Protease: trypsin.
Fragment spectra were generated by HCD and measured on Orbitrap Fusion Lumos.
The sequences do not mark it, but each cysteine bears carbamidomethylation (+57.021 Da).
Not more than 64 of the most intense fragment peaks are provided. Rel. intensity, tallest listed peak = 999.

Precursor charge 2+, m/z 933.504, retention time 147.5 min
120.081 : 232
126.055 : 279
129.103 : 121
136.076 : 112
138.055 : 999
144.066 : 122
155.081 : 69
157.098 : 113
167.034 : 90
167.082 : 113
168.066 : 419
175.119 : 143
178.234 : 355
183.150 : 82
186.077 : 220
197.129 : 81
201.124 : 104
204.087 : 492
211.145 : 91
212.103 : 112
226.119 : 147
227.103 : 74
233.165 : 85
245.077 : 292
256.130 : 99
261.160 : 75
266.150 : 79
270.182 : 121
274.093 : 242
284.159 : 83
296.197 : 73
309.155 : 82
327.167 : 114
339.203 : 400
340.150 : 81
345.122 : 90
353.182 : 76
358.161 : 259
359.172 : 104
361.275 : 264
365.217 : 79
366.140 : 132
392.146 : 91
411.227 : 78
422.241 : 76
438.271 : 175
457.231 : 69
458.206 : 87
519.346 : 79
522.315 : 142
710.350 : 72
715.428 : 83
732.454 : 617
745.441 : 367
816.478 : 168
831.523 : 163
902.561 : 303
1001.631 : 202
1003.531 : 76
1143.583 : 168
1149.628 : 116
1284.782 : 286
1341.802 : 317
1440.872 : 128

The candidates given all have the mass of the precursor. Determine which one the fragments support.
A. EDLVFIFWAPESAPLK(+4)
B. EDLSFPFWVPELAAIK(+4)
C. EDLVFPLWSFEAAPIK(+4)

A, which is EDLVFIFWAPESAPLK(+4). b and y ions with a match: 8 for A, 2 for B and 4 for C.

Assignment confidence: 99%
Annotation:
120.081  F immonium
245.077  b2
340.150  b3-18
358.161  b3
361.275  y3
457.231  b4
519.346  y5
745.441  y7
816.478  y8
1149.628  y10